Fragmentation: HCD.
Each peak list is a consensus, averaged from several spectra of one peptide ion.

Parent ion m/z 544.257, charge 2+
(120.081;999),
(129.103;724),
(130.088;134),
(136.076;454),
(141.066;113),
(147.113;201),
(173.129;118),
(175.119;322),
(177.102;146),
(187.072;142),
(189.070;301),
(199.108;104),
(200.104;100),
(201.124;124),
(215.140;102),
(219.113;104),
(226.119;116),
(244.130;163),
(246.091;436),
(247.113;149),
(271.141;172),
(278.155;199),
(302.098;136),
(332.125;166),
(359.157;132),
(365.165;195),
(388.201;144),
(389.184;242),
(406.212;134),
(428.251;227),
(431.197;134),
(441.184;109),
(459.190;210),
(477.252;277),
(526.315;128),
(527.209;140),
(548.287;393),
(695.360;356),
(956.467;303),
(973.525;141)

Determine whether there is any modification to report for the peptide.
None to report.

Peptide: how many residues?
The peptide is 10 residues long.

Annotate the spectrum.
147.113 y1 +K, 278.155 y2 +M, 406.212 y3 +Q, 477.252 y4 +A, 548.287 y5 +A, 695.360 y6 +F, 956.467 y9 +GGF, 189.070 b2 +MG, 246.091 b3 +G, 129.103 y1-H2O, 130.088 y1-NH3, 388.201 y3-H2O, 389.184 y3-NH3, 200.104 int AQ, 219.113 int FA, 271.141 int AAQ, 120.081 immonium F

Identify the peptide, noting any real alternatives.
MGGFFAAQMK
Match probability: 0.99

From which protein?
Uncharacterized oxidoreductase YdhV (ydhV, P76192), residues 95 to 104.